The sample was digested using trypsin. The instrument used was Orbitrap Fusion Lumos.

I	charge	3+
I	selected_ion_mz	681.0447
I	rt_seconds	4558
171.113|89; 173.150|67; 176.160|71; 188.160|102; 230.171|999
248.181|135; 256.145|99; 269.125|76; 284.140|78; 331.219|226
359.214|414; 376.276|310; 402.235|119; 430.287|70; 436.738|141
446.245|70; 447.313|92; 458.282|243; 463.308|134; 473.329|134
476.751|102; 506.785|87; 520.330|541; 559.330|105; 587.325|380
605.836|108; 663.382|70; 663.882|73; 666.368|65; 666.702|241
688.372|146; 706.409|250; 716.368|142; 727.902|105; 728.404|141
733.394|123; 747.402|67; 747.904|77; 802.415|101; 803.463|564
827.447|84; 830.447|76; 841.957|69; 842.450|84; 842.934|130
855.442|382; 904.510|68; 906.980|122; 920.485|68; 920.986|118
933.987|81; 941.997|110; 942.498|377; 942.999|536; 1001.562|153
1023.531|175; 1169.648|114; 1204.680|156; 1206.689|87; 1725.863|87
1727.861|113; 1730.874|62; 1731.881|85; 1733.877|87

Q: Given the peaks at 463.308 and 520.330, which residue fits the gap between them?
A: The observed gap, 57.022, agrees with the residue mass of glycine (G), 57.021.

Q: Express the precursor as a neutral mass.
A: 2040.112 Da, obtained as 3 × (m/z − 1.00728).

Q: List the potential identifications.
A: {"(+229.16)-EVEERPAPTPWGSK(+229.16)": "very strong"}

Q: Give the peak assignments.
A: intact tag 230.171, y5 803.463, y3 520.330, b1 359.214, b5-NH3 855.442, b3 587.325, y1 376.276, y4 706.409, b2 458.282, a1 331.219, b7-NH3 1023.531, y7 1001.562, a4 688.372, b4 716.368, y11^2 13C 728.404, b5^2 436.738, y2 463.308, y5^2 402.235, y9 1169.648, y11^2 727.902, a3 559.330, b6-NH3^2 476.751, PW-CO internal 256.145, PW internal 284.140, y10^2 13C 663.882, y10^2 663.382, a2 430.287, y13^2 841.957, y6 904.510